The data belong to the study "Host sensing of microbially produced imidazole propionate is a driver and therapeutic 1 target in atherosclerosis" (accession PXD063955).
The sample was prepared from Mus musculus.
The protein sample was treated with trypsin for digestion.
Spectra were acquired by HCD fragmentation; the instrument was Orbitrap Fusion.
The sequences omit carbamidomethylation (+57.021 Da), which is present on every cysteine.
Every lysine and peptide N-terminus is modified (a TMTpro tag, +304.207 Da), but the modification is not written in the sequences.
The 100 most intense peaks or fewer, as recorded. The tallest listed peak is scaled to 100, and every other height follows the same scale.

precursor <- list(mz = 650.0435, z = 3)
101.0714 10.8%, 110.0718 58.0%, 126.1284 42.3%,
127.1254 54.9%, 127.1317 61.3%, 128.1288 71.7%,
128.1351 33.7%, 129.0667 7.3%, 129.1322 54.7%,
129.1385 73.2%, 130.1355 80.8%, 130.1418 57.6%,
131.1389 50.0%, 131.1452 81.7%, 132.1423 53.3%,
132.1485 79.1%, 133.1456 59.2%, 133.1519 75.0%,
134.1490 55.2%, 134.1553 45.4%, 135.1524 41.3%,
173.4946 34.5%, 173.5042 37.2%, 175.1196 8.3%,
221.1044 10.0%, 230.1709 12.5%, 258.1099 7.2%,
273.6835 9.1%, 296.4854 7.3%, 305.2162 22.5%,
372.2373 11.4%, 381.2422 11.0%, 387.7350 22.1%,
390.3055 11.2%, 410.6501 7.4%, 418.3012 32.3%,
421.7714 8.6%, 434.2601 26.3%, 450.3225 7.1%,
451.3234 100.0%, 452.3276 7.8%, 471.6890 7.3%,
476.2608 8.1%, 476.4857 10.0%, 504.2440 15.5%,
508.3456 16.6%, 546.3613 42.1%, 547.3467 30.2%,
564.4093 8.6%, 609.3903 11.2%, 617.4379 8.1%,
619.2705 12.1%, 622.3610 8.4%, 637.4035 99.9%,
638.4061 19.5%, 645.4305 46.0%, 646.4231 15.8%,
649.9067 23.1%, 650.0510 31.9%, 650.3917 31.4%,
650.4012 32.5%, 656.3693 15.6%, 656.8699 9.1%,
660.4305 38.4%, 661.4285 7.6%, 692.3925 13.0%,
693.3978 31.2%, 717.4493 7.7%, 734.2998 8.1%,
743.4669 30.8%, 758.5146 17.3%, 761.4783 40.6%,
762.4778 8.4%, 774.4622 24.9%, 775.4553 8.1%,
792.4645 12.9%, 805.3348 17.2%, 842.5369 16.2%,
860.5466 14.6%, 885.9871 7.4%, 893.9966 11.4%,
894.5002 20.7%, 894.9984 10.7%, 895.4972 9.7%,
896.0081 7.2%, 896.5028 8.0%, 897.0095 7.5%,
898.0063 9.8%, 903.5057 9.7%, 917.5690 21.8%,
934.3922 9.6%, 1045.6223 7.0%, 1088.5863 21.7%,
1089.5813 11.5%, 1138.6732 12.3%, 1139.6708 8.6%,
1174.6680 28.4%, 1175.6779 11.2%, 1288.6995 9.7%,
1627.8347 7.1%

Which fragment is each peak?
101.0714: imm Q, 110.0718: imm H, 126.1284: reporter ion, 127.1254: reporter ion, 127.1317: reporter ion, 128.1288: reporter ion, 128.1351: reporter ion, 129.1322: reporter ion, 129.1385: reporter ion, 130.1355: reporter ion, 130.1418: reporter ion, 131.1389: reporter ion, 131.1452: reporter ion, 132.1423: reporter ion, 132.1485: reporter ion, 133.1456: reporter ion, 133.1519: reporter ion, 134.1490: reporter ion, 134.1553: reporter ion, 135.1524: reporter ion, 258.1099: internal-QE, 305.2162: tag ion, 387.7350: y3^2, 434.2601: b1, 451.3234: y1, 452.3276: y1 M+1, 547.3467: b2, 637.4035: y2, 638.4061: y2 M+1, 650.0510: prec^3, 650.3917: prec^3 M+1, 656.3693: b9^2, 656.8699: b9^2 M+1, 660.4305: b3, 661.4285: b3 M+1, 692.3925: y9-H2O^2, 743.4669: b4-H2O, 761.4783: b4, 762.4778: b4 M+1, 774.4622: y3, 842.5369: b5-H2O, 860.5466: b5, 903.5057: y4, 917.5690: b6, 1045.6223: b7, 1088.5863: y6, 1089.5813: y6 M+1, 1174.6680: b8, 1175.6779: b8 M+1, 1288.6995: y8

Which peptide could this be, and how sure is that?
ELLTVGQEHWK
Confidence: 0.99
Looks chimeric with: SMVAVMDSDTTGK/3 at m/z 650.68, with 508.3456: y2, 609.3903: y3, 622.3610: b3, 693.3978: b4, 792.4645: b5